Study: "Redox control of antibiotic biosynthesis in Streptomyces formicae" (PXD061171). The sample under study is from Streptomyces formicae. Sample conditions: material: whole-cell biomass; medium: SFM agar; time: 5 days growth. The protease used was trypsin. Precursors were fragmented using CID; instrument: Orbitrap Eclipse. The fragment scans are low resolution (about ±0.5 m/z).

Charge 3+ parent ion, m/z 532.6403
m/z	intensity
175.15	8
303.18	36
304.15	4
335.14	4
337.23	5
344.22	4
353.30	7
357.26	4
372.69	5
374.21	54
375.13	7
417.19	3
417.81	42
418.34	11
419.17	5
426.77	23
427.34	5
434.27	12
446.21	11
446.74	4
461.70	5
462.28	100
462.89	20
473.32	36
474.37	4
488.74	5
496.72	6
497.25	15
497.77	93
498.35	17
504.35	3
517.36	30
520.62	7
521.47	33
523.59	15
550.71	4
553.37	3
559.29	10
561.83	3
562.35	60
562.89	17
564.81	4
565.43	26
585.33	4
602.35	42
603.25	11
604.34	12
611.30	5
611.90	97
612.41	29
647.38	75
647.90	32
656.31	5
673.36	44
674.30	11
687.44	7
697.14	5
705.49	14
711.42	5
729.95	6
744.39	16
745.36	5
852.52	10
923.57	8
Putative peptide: [TMTpro]-LSVTFAAEVAQR
Match probability: 0.99
Modifications: a TMTpro tag on the N-terminus
Error: -0.8 ppm
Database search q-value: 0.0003
Observed mass: 1594.899 Da
Order not fixed by the main ion series: S2-V3
Peak identities:
175.15	8	y1
303.18	36	y2
304.15	4	?
335.14	4	?
337.23	5	y6^2
344.22	4	?
353.30	7	?
357.26	4	y3-17
372.69	5	y7^2
374.21	54	y3
375.13	7	y3+i
417.19	3	?
417.81	42	?
418.34	11	b1
419.17	5	?
426.77	23	b5^2
427.34	5	?
434.27	12	?
446.21	11	y8^2
446.74	4	?
461.70	5	?
462.28	100	b6^2
462.89	20	?
473.32	36	y4
474.37	4	y4+i
488.74	5	?
496.72	6	?
497.25	15	y9^2
497.77	93	b7^2
498.35	17	?
504.35	3	?
517.36	30	?
520.62	7	?
521.47	33	?
523.59	15	?
550.71	4	?
553.37	3	b8-18^2
559.29	10	?
561.83	3	?
562.35	60	b8^2
562.89	17	?
564.81	4	?
565.43	26	?
585.33	4	y5-17
602.35	42	y5
603.25	11	y5+i
604.34	12	b3
611.30	5	?
611.90	97	b9^2
612.41	29	?
647.38	75	b10^2
647.90	32	?
656.31	5	y6-17
673.36	44	y6
674.30	11	y6+i
687.44	7	b4-18
697.14	5	?
705.49	14	b4
711.42	5	b11^2
729.95	6	?
744.39	16	y7
745.36	5	y7+i
852.52	10	b5
923.57	8	b6